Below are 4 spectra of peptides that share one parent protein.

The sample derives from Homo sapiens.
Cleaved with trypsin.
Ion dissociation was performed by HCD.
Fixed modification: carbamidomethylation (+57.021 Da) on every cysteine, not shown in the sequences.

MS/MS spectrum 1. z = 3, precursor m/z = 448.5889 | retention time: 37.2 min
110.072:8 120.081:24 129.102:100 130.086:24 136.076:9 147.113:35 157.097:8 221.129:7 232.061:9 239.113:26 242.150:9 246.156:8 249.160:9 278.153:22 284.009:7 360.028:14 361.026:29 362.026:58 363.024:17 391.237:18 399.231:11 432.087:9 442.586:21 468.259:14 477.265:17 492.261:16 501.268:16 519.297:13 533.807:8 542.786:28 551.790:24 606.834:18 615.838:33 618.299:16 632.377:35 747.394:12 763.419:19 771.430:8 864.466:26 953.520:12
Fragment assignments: 147.113 [y_1 +K], 278.153 [y_2 +M], 391.237 [y_3 +L], 519.297 [y_4 +Q], 632.377 [y_5 +L], 763.419 [y_6 +M], 864.466 [y_7 +T], 501.268 [y_8^2 +H], 551.790 [y_9^2 +T], 615.838 [y_10^2 +K], 953.520 [b_8], 477.265 [b_8^2], 533.807 [b_9^2 +L], 129.102 [y_1-H2O], 130.086 [y_1-NH3], 492.261 [y_8-H2O^2], 542.786 [y_9-H2O^2], 606.834 [y_10-H2O^2], 468.259 [b_8-H2O^2], 442.586 [prec-H2O^3], 239.113 [internal TH], 242.150 [internal LQ], 110.072 [imm(H)]
Peptide call: LKTHTMLQLMK 0.99

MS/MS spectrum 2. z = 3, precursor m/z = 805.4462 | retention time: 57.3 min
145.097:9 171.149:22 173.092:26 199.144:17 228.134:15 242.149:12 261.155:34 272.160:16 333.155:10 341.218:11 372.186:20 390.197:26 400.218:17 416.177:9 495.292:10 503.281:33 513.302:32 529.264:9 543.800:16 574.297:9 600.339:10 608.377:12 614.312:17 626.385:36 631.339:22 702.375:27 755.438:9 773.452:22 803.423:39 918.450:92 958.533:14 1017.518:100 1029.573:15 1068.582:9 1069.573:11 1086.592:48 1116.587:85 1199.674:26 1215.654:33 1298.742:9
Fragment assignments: 261.155 [y_2 +NK], 390.197 [y_3 +E], 503.281 [y_4 +I], 631.339 [y_5 +Q], 702.375 [y_6 +A], 803.423 [y_7 +T], 918.450 [y_8 +D], 1017.518 [y_9 +V], 1116.587 [y_10 +V], 1215.654 [y_11 +V], 173.092 [b_2 +TA], 272.160 [b_3 +V], 400.218 [b_4 +Q], 513.302 [b_5 +L], 626.385 [b_6 +L], 773.452 [b_7 +F], 958.533 [b_9 +GQ], 1029.573 [b_10 +A], 1086.592 [b_11 +G], 1199.674 [b_12 +L], 1298.742 [b_13 +V], 372.186 [y_3-H2O], 614.312 [y_5-NH3], 495.292 [b_5-H2O], 608.377 [b_6-H2O], 755.438 [b_7-H2O], 1068.582 [b_11-H2O], 1069.573 [b_11-NH3], 145.097 [a_2], 171.149 [internal VV-CO], 199.144 [internal VV], 228.134 [internal VQ], 242.149 [internal QL], 333.155 [internal FGQ], 341.218 [internal VQL], 416.177 [internal DTAQ]
Peptide call: TAVQLLFGQAGLVVVDTAQIENK 0.99

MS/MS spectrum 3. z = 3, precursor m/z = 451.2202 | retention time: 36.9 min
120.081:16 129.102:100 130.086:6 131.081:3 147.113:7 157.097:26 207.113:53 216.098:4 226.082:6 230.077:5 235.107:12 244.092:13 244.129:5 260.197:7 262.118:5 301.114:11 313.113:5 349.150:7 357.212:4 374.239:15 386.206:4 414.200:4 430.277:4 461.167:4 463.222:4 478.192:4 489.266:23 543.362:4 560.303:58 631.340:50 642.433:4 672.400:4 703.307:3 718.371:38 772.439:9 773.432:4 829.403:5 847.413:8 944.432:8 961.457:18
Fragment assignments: 147.113 [y_1 +K], 260.197 [y_2 +L], 374.239 [y_3 +N], 489.266 [y_4 +D], 560.303 [y_5 +A], 631.340 [y_6 +A], 718.371 [y_7 +S], 847.413 [y_8 +E], 961.457 [y_9 +N], 157.097 [b_2 +GV], 244.129 [b_3 +S], 130.086 [y_1-NH3], 357.212 [y_3-NH3], 829.403 [y_8-H2O], 944.432 [y_9-NH3], 703.307 [b_7-H2O], 129.102 [a_2], 207.113 [internal SF-CO], 216.098 [internal NE-CO], 226.082 [internal NE-H2O], 230.077 [internal DN], 235.107 [internal SF], 244.092 [internal NE], 262.118 [internal FN], 301.114 [internal ADN], 349.150 [internal SFN], 414.200 [internal ADNL], 478.192 [internal SFNE], 120.081 [imm(F)]
Peptide call: GVSFNESAADNLK 0.99

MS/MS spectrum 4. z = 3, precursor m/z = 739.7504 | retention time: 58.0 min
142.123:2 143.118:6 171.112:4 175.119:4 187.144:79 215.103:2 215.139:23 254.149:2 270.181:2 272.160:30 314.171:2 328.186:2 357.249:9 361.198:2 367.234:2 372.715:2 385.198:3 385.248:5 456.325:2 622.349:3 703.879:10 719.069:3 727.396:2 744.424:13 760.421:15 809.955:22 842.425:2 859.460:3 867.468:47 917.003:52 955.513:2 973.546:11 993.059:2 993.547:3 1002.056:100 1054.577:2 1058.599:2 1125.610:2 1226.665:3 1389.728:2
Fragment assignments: 175.119 [y_1 +R], 361.198 [y_2 +W], 744.424 [y_5 +LNR], 372.715 [y_5^2], 622.349 [y_10^2], 703.879 [y_11^2 +Y], 760.421 [y_12^2 +L], 809.955 [y_13^2 +V], 867.468 [y_14^2 +D], 917.003 [y_15^2 +V], 973.546 [y_16^2 +L], 1002.056 [y_17^2 +G], 1058.599 [y_18^2 +L], 215.139 [b_2 +TL], 272.160 [b_3 +G], 727.396 [y_5-NH3], 842.425 [y_6-NH3], 955.513 [y_7-NH3], 1054.577 [y_8-NH3], 1125.610 [y_9-NH3], 1226.665 [y_10-NH3], 1389.728 [y_11-NH3], 993.059 [y_17-H2O^2], 993.547 [y_17-NH3^2], 254.149 [b_3-H2O], 367.234 [b_4-H2O], 187.144 [a_2], 143.118 [internal LG-CO], 171.112 [internal LG], 215.103 [internal VD], 270.181 [internal GLV], 314.171 [internal VDV], 328.186 [internal LVD]
Peptide call: TLGLVDVLYTAVLDLNRWR 0.99

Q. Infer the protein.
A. Granule associated Rac and RHOG effector protein 1 (GARRE1, O15063).

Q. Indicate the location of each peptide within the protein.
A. GVSFNESAADNLK (353-365), LKTHTMLQLMK (366-376), TAVQLLFGQAGLVVVDTAQIENK (410-432), TLGLVDVLYTAVLDLNRWR (475-493).

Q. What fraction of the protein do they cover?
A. Out of 1070 residues, 66; that is 6%.